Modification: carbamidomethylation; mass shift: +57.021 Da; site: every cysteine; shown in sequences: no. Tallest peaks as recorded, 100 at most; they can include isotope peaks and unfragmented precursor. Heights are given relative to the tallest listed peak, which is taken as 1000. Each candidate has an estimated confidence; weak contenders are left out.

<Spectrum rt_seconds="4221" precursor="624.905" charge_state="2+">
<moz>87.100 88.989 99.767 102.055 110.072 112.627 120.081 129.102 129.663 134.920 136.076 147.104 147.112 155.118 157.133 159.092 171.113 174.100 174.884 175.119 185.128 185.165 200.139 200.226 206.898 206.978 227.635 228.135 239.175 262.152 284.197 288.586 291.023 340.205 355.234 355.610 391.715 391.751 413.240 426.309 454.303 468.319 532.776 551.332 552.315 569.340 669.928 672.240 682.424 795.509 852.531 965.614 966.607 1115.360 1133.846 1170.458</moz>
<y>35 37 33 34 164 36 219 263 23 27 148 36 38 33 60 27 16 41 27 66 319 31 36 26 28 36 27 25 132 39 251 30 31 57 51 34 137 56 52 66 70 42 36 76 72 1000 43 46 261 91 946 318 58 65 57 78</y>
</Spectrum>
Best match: LAVLGLLPPISR [99%]
Formula: C59H105N15O14
Calculated monoisotopic mass: 1247.7965 Da
Matched intensity: 60%
Backbone bonds with an ion: 8 of 11
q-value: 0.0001
Species: Schistosoma mansoni
Precursor neutral mass: 1247.795 Da
Residues the ladder does not order: L1-A2, P8-I10
Ions assigned: 157.133 a2, 171.113 int. AV, 175.119 y1, 185.128 b2, 262.152 y2, 284.197 b3, 426.309 a5, 454.303 b5, 551.332 y5-H2O, 552.315 y5-NH3, 569.340 y5, 682.424 y6, 795.509 y7, 852.531 y8, 965.614 y9

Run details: The sample derives from Schistosoma mansoni. Recorded for this sample: material: esophageal fragment; time: adult, 45 days after mouse infection. The proteins underwent trypsin digestion.